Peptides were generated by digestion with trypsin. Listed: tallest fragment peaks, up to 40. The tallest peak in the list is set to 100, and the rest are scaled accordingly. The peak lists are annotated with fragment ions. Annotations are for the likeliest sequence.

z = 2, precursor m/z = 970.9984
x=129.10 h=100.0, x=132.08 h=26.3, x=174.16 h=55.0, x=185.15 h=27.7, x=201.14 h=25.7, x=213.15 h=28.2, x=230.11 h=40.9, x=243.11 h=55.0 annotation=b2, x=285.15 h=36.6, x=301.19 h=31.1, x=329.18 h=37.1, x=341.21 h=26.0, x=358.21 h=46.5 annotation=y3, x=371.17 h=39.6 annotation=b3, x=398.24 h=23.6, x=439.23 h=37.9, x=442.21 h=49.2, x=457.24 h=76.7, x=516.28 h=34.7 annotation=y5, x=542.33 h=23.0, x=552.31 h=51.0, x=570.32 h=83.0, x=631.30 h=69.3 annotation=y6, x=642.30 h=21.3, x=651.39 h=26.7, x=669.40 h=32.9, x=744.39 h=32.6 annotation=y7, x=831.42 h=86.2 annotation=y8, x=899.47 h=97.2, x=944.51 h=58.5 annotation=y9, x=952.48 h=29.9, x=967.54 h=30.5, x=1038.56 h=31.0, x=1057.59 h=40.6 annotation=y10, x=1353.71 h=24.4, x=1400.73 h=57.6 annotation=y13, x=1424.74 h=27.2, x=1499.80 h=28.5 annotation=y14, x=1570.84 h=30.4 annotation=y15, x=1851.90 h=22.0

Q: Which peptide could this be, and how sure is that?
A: NQQAVDDLLLSLDGTPNK
Probability correct: 99%

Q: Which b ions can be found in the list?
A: b2 and b3.

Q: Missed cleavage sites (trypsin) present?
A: None were missed.